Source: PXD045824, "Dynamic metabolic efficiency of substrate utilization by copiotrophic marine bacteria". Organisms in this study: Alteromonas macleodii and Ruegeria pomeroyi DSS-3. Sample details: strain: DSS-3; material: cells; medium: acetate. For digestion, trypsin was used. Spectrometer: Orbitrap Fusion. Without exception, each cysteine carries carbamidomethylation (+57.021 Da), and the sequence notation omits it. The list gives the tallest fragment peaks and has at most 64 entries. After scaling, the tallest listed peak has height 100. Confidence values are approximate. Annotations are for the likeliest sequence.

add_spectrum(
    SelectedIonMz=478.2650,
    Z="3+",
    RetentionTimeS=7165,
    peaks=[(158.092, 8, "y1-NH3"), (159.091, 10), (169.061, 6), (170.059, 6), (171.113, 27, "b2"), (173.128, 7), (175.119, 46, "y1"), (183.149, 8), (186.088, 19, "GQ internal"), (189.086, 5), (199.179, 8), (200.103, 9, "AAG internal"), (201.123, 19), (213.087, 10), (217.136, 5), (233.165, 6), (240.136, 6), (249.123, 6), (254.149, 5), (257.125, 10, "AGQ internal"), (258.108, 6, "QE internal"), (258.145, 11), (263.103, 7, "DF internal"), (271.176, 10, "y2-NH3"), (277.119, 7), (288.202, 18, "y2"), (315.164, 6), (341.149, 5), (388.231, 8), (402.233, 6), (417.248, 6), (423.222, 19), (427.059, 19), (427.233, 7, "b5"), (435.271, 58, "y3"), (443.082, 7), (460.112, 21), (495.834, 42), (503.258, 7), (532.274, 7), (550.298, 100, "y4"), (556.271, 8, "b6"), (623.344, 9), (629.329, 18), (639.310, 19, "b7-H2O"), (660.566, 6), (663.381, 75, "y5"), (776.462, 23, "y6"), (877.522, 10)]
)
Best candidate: VAAGQETLIDFLR
Estimated confidence: 0.99
Theoretical neutral mass: 1431.7722 Da
Bonds covered: 9 of 12
Species: Ruegeria pomeroyi
Order not shown by the fragments: V1-A2, A3-Q5